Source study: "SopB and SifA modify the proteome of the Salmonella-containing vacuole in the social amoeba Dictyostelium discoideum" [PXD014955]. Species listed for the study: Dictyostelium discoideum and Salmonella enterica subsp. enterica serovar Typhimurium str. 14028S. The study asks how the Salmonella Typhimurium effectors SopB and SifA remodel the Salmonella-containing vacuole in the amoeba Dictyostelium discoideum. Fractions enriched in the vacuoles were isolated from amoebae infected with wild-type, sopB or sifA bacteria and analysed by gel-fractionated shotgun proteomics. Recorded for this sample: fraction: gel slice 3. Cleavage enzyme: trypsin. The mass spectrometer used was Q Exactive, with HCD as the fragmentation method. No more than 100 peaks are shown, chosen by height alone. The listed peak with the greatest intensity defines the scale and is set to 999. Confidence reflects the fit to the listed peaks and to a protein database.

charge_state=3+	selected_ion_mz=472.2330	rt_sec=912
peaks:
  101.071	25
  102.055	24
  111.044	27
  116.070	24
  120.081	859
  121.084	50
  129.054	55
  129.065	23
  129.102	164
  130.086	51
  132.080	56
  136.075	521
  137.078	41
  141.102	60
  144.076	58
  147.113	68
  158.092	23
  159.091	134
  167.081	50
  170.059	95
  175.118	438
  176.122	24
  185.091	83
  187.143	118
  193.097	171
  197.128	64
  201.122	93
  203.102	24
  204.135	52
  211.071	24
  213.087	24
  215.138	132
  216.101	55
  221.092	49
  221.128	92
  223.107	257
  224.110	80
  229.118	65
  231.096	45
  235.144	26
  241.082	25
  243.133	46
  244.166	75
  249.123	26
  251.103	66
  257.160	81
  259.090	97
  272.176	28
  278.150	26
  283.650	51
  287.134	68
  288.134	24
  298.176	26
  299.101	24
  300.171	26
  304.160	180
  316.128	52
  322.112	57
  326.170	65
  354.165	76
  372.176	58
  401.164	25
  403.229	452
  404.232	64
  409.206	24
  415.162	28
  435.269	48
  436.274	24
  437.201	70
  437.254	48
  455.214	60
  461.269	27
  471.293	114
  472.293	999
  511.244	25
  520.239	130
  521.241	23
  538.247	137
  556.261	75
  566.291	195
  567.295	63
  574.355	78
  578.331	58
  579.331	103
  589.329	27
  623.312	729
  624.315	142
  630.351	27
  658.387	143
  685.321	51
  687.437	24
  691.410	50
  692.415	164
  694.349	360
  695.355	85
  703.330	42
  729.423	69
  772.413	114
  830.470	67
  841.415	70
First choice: EELTTFAGYVER
Estimated confidence: 0.99
Lower-ranked matches: -
Mods: none
Calculated mass: 1413.6776 Da
Error: -0.3 ppm
Intensity explained: 56%
Bond coverage: 9 of 11
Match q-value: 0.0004
Source protein: Endoplasmin homolog (grp94, Q9NKX1)
Protein positions: 499-510
Neutral mass: 1413.677 Da
Peak annotations:
- 101.071: internal-AG-CO
- 102.055: a1
- 120.081: immonium F
- 121.084: immonium F+i
- 129.065: internal-AG
- 136.075: immonium Y
- 137.078: immonium Y+i
- 158.092: y1-NH3
- 175.118: y1
- 176.122: y1+i
- 185.091: internal-TT-H2O
- 187.143: internal-LT-CO
- 193.097: internal-GY-CO
- 197.128: internal-LT-H2O
- 201.122: internal-VE-CO
- 203.102: internal-TT
- 215.138: internal-LT
- 221.092: internal-GY
- 221.128: internal-TF-CO
- 229.118: internal-VE
- 231.096: a2
- 241.082: b2-H2O
- 243.133: internal-EL
- 249.123: internal-TF
- 259.090: b2
- 283.650: y4(2+)
- 287.134: y2-NH3
- 304.160: y2
- 354.165: b3-H2O
- 372.176: b3
- 403.229: y3
- 404.232: y3+i
- 455.214: b4-H2O
- 556.261: b5-H2O
- 566.291: y4
- 567.295: y4+i
- 623.312: y5
- 624.315: y5+i
- 694.349: y6
- 695.355: y6+i
- 703.330: b6-H2O
- 841.415: y7